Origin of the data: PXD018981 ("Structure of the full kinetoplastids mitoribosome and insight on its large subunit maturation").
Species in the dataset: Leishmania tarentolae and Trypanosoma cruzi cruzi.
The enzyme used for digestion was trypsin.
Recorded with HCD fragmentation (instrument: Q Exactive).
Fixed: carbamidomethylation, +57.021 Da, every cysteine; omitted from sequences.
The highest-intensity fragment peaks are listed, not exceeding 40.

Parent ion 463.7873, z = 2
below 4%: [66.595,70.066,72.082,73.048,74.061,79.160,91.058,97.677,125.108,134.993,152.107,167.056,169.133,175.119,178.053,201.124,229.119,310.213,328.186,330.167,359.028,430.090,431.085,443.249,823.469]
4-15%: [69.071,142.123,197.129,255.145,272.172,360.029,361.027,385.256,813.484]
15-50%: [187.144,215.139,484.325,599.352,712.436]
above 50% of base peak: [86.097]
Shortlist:
1. ITLDVLPR | high, 99%
Formula: C42H75N11O12
Monoisotopic mass: 925.5597 Da
Error: +0.4 ppm
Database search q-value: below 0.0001
Taxon: Leishmania tarentolae
Precursor neutral mass: 925.560 Da
Order taken from the database: none
Explained peaks: immonium L/I = 86.097 | a2 = 187.144 | y6 = 712.436 | y5 = 599.352 | y4 = 484.325 | b2 = 215.139 | b2-H2O = 197.129 | y7 = 813.484 | y2-NH3 = 255.145 | y2 = 272.172 | y3 = 385.256 | y1 = 175.119 | immonium V = 72.082 | immonium P = 70.066 | TLD internal = 330.167 | b3-H2O = 310.213 | LD internal = 229.119 | immonium T = 74.061 | LDV internal = 328.186 | LD-CO internal = 201.124 | b4 = 443.249